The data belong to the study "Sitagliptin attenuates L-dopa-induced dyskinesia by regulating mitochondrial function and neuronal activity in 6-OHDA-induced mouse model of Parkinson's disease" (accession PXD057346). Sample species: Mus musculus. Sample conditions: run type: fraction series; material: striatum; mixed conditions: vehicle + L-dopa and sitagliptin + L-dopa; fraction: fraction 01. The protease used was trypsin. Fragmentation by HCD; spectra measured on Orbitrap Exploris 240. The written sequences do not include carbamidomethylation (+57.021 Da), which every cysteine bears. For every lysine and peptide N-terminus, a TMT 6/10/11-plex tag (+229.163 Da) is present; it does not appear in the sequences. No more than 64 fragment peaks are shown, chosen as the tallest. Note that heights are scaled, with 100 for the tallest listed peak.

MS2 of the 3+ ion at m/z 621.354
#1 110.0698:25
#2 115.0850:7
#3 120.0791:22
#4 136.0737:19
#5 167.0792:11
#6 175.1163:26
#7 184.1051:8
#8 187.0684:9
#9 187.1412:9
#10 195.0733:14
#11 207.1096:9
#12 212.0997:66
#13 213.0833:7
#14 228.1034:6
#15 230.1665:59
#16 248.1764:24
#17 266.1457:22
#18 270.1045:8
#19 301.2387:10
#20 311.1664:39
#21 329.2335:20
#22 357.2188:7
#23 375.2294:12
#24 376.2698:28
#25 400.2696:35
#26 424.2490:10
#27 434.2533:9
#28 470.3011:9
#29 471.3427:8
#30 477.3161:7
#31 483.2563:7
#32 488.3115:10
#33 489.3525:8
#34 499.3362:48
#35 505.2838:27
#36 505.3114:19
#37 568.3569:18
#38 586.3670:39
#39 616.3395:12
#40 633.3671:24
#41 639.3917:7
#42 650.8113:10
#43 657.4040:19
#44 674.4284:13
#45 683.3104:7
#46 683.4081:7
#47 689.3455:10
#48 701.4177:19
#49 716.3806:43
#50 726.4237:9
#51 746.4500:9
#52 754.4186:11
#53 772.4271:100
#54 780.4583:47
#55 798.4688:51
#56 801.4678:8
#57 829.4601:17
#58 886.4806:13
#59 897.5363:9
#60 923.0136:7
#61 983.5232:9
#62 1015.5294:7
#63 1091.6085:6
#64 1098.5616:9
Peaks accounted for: nothing assigned
Ranking: none found
Precursor neutral mass: 1861.040 Da